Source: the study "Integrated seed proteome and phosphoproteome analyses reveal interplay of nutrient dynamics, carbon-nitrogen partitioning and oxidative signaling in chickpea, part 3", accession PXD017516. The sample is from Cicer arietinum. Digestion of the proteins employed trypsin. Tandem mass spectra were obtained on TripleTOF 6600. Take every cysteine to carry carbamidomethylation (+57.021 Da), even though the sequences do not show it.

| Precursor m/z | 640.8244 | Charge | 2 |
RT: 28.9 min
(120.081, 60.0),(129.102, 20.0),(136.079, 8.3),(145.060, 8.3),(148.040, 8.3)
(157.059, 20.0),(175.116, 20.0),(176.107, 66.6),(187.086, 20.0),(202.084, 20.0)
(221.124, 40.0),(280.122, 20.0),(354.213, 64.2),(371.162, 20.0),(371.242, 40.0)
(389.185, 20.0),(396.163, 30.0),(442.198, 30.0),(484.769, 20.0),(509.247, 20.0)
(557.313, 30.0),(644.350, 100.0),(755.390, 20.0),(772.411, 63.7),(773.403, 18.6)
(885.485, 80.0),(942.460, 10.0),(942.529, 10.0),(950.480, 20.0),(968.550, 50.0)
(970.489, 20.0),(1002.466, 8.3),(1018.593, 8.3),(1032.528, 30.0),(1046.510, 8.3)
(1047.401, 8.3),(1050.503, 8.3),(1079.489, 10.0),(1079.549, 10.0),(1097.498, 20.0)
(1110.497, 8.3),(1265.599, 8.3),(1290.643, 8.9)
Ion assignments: 175.116 = y1 | 371.242 = y3 | 557.313 = y4 | 644.350 = y5 | 772.411 = y6 | 885.485 = y7 | 1032.528 = y8 | 396.163 = b3 | 509.247 = b4 | 354.213 = y3-NH3 | 755.390 = y6-NH3 | 221.124 = a2 | 389.185 = int. M[Oxidation]LQ | 120.081 = immonium F
Putative peptide: FTM[Oxidation]LQSWPVR (99%)
PTMs: oxidation on M3 | Chemical formula: C59H89N15O15S | Theoretical neutral mass: 1279.6383 Da | Backbone bonds with an ion: 7 of 9 | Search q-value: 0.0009 | Protein match: V-type proton ATPase catalytic subunit A (LOC101513091, A0A1S2YNS0) | Location: 206-215 | Species: Cicer arietinum | Measured neutral mass: 1279.634 Da